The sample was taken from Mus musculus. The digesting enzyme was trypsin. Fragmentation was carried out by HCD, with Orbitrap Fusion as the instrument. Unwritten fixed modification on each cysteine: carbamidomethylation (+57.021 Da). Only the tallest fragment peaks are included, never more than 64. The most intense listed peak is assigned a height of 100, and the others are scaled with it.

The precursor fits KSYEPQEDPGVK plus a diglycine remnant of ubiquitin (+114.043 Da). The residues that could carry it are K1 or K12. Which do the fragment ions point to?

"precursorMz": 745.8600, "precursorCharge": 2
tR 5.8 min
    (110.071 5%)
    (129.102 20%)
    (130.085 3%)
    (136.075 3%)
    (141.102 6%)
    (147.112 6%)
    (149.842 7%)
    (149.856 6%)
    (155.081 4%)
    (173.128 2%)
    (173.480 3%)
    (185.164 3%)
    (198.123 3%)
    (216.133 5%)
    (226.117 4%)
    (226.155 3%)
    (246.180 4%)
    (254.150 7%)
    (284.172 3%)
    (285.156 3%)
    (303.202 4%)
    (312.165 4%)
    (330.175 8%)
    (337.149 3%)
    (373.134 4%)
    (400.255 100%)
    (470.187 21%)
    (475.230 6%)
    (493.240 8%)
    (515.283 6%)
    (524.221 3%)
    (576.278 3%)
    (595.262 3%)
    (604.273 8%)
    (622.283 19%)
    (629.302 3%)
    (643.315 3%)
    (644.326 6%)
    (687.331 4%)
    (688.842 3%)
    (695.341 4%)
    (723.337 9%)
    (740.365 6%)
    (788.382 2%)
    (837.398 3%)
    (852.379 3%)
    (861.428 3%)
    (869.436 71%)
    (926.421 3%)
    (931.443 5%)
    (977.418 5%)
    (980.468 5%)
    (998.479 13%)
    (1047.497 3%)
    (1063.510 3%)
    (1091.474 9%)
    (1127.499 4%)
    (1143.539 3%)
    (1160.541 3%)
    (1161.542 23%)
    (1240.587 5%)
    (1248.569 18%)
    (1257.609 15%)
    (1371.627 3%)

y4+ at 400.255, y8+ at 869.436 and y10+ at 1161.542 can be explained by K1 but not by K12. The location is K1: K(gg)SYEPQEDPGVK.

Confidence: 0.99
Fragment assignments: 147.112 [y1+ +K], 246.180 [y2+ +V], 303.202 [y3+ +G], 400.255 [y4+ +P], 515.283 [y5+ +D], 644.326 [y6+ +E], 869.436 [y8+ +PQ], 998.479 [y9+ +E], 1161.542 [y10+ +Y], 1248.569 [y11+ +S], 330.175 [b2+ +K(gg)S], 493.240 [b3+ +Y], 622.283 [b4+ +E], 1091.474 [b8+], 129.102 [y1-H2O+], 130.085 [y1-NH3+], 980.468 [y9-H2O+], 1143.539 [y10-H2O+], 312.165 [b2-H2O+], 475.230 [b3-H2O+], 604.273 [b4-H2O+], 155.081 [internal-PG], 198.123 [internal-PQ-CO], 226.117 [internal-PQ], 254.150 [internal-PGV], 373.134 [internal-QED], 470.187 [internal-PQED], 136.075 [imm(Y)]